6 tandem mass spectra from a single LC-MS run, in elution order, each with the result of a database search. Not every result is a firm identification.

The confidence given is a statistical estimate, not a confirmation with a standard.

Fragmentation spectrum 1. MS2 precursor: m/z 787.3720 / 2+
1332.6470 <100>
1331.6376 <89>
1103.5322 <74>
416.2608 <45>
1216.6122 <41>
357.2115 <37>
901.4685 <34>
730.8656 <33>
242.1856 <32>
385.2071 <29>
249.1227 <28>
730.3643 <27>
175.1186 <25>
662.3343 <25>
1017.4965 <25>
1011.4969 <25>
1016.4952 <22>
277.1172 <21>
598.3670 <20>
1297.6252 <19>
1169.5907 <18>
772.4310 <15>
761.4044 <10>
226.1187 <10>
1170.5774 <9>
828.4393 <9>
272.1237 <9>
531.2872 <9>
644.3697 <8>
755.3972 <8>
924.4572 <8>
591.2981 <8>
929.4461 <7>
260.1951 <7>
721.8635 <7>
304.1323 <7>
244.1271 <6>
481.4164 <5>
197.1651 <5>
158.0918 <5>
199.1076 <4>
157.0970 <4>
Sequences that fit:
#1 FEGTQSYVATDDLK [very strong, 99%]
Formula: C69H104N16O26; Precursor mass error: -0.8 ppm; Share of listed intensity explained: 20%; Backbone bonds with an ion: 7 of 13; Protein match: AAA+ ATPase domain-containing protein (PA2707, Q9I0D5)
What each peak is: 249.12 a2, 260.20 y2, 277.12 b2, 357.21 y3-H2O, 591.30 y5, 662.33 y6, 761.40 y7, 924.46 y8, 1011.50 y9, 1297.63 y12
Likely also present: IKDLSDEQIDQLR/2 at m/z 786.91, with 175.12 y1, 242.19 b2, 416.26 y3, 531.29 y4, 644.37 y5, 772.43 y6, 901.47 y7, 1016.50 y8, 1103.53 y9, 1216.61 y10, 1331.64 y11

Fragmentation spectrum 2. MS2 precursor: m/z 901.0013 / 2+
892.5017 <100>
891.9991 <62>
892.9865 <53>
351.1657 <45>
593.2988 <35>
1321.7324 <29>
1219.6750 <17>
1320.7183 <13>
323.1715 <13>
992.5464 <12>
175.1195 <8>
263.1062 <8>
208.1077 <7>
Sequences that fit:
#1 QPAALTNLTGIKPTYGR [strong, 90%]
Formula: C80H133N23O24; Precursor mass error: -0.7 ppm; Share of listed intensity explained: 75%; Backbone bonds with an ion: 5 of 16; Protein match: Glutamyl-tRNA(Gln) amidotransferase subunit A (gatA, Q9HVT8)
What each peak is: 175.12 y1, 208.11 b2-H2O, 351.17 b4-NH3, 593.30 y5, 892.00 precursor-H2O++, 892.50 precursor-H2O++ M+1, 992.55 y9, 1219.68 y11, 1320.72 y12

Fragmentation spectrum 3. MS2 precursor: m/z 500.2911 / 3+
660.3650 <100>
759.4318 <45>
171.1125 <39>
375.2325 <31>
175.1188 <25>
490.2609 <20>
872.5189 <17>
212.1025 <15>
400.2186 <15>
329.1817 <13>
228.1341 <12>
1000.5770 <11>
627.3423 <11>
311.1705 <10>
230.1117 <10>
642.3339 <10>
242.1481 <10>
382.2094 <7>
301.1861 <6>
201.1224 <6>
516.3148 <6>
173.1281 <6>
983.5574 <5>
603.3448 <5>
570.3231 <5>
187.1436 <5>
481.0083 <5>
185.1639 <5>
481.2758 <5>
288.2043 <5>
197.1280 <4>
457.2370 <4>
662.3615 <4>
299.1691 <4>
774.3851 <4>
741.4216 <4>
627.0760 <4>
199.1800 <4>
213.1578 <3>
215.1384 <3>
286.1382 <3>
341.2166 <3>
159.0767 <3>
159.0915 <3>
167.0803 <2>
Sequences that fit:
#1 AVASAVQIVGLDTVR [very strong, 99%]
Formula: C65H115N19O21; Precursor mass error: -0.0 ppm; Share of listed intensity explained: 87%; Backbone bonds with an ion: 12 of 14; Protein match: Beta-ketoacyl-[acyl-carrier-protein] synthase FabY (fabY, Q9HU15)
What each peak is: 159.08 int. AS, 171.11 b2, 173.13 int. TV-CO, 175.12 y1, 185.16 int. IV-CO, 201.12 int. TV, 212.10 int. ASA-H2O, 213.16 int. IV, 228.13 int. VQ, 230.11 int. ASA, 242.15 b3, 286.14 int. GLD, 299.17 int. AVQ, 301.19 a4, 311.17 b4-H2O, 329.18 b4, 341.22 int. VQI, 375.23 y3, 382.21 b5-H2O, 400.22 b5, 481.28 b6-H2O, 490.26 y4, 603.34 y5, 627.34 b7, 660.37 y6, 741.42 y7-H2O, 759.43 y7, 872.52 y8, 983.56 y9-NH3, 1000.58 y9

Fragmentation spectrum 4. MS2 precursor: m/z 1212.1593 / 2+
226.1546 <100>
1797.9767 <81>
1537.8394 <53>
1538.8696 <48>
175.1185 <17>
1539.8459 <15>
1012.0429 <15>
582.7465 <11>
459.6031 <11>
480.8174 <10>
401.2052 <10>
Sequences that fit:
#1 LSEAPKPYPAGSWGPVASVALVAR [weak, 60%]
What each peak is: 175.12 y1, 226.15 int. PK, 401.21 b4, 1012.04 y20++, 1537.84 y16, 1797.98 y18

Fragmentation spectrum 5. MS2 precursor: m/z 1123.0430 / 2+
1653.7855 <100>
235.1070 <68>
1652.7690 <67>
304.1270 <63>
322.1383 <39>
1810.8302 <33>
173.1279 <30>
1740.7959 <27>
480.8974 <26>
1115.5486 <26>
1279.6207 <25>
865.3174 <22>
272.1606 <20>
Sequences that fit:
#1 AYSIASPNYEEHLEFFSIK [weak, 60%]
What each peak is: 235.11 b2, 272.16 int. SIA, 304.13 b3-H2O, 322.14 b3, 1652.77 y13, 1653.79 y13 M+1, 1810.83 y15

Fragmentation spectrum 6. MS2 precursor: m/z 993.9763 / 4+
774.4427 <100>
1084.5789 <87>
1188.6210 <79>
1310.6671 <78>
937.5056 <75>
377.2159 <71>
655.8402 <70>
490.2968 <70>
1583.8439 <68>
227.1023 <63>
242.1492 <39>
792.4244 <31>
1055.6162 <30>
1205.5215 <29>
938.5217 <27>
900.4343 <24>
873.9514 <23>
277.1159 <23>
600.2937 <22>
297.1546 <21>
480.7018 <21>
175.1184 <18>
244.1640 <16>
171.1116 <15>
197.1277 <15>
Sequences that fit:
#1 LTQEQTQALADAGLDYYNHNLDTSPEFYGNIITTR [strong, 90%]
Formula: C174H262N46O61; Precursor mass error: -1.3 ppm; Share of listed intensity explained: 61%; Backbone bonds with an ion: 8 of 34; Protein match: Biotin synthase (bioB, Q9I618)
What each peak is: 171.11 int. GL, 175.12 y1, 197.13 b2-H2O, 227.10 int. PE, 242.15 int. AGL, 277.12 int. EF, 377.22 y3, 490.30 y4, 600.29 b5, 655.84 y11++, 774.44 y7, 900.43 b8, 937.51 y8, 1310.67 y11

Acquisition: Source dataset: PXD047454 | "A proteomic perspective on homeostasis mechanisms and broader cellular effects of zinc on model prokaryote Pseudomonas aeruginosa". The material is from Pseudomonas aeruginosa PAO1. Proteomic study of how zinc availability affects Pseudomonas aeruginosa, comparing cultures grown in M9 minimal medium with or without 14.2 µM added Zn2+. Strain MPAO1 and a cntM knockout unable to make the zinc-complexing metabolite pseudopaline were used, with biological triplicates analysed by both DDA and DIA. Conditions of this sample: material: cells; medium: M9 minimal medium; time: 16 h (mid-log phase). Enzyme: trypsin. Source instrument: Q Exactive.